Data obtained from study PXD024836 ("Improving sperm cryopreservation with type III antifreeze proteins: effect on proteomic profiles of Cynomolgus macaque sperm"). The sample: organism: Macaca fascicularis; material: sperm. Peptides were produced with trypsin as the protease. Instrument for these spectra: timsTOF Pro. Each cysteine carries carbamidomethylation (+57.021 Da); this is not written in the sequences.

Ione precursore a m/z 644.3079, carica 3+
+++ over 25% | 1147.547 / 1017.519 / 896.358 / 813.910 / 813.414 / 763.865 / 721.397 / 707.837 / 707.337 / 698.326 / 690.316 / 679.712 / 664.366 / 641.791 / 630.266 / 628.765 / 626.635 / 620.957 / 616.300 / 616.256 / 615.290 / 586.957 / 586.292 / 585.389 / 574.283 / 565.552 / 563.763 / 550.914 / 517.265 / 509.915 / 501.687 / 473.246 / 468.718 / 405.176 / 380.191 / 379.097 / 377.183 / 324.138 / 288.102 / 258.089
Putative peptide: SSMVIEHMASHGTQFLR - fairly high
Modified residues: none | Elemental formula: C82H131N25O25S2 | Calculated monoisotopic mass: 1929.9189 Da | Cleavages seen: 8 of 16 | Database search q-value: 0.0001 | Observed mass: 1929.902 Da | Termini: one end was not made by the enzyme
Peaks accounted for: y13²⁺ 763.865 | y12-H2O²⁺ 698.326 | a4 377.183 | y6 721.397 | b4 405.176 | y10²⁺ 574.283 | y12²⁺ M+1 707.837 | b3-H2O 288.102 | y12²⁺ 707.337 | y10 1147.547 | internal IEH 380.191 | y8²⁺ 473.246 | y5 664.366 | y14²⁺ 813.414 | y15³⁺ 586.292